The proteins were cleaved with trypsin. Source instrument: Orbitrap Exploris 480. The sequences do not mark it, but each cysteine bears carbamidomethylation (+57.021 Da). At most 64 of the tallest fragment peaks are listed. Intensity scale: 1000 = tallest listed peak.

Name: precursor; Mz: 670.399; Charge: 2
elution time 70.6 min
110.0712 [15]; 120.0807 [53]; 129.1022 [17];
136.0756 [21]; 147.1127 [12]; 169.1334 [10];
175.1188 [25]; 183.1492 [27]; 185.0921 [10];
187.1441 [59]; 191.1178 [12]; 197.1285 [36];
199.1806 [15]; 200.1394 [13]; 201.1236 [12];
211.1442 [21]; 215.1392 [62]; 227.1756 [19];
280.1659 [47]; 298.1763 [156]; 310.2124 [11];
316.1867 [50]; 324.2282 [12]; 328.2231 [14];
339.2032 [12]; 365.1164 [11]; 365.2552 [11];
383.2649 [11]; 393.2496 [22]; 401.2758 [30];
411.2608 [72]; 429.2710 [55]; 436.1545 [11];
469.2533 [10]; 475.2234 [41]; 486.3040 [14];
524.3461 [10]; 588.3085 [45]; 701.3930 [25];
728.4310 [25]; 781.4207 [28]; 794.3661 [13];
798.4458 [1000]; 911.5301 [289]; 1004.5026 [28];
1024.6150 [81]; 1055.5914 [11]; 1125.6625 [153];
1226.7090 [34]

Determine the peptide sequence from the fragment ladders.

The precursor, m/z 670.399 with charge state 2+, has neutral mass 1338.783 Da.

y series, read from the C-terminus, beginning at water plus a proton (19.018):
y1 175.1188: +156.1010 = R
y(n) 475.2234: +300.1046 = a gap consistent with H + Y, or N + W
y(n) 588.3085: +113.0851 = L/I
y(n) 701.3930: +113.0845 = L/I
y(n) 798.4458: +97.0528 = P
y(n) 911.5301: +113.0843 = L/I
y(n) 1024.6150: +113.0849 = L/I
y(n) 1125.6625: +101.0475 = T
y(n) 1226.7090: +101.0465 = T
The whole peptide (MH+) lies 113.08 above the last y ion, matching L/I

b ladder from the N-terminus, baseline proton = 1.007:
b2 215.1392: +214.1319 = a gap consistent with L/I + T
b3 316.1867: +101.0475 = T
b4 429.2710: +113.0843 = L/I

From these steps alone: LTTLLPLL(300.1046 Da)R. Read L as L or I.

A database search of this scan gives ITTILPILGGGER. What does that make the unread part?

GGGE accounts for the 300.1046 gap (calc. 300.107).
Total: 1338.787 Da calculated, 1338.783 Da from the precursor.

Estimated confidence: confident, 99%
Ion assignments:
* 798.45 = y8
* 911.53 = y9
* 298.18 = b3-H2O
* 1125.66 = y11
* 1024.62 = y10
* 411.26 = b4-H2O
* 215.14 = b2
* 187.14 = a2
* 429.27 = b4
* 316.19 = b3
* 588.31 = y6
* 475.22 = y5
* 197.13 = b2-H2O
* 1226.71 = y12
* 401.28 = a4
* 781.42 = y8-NH3
* 183.15 = int LP-CO
* 701.39 = y7
* 175.12 = y1
* 211.14 = int LP
* 227.18 = int IL
* 199.18 = int IL-CO
* 328.22 = int TIL
* 324.23 = int ILP
* 310.21 = int TIL-H2O
* 524.35 = b5-H2O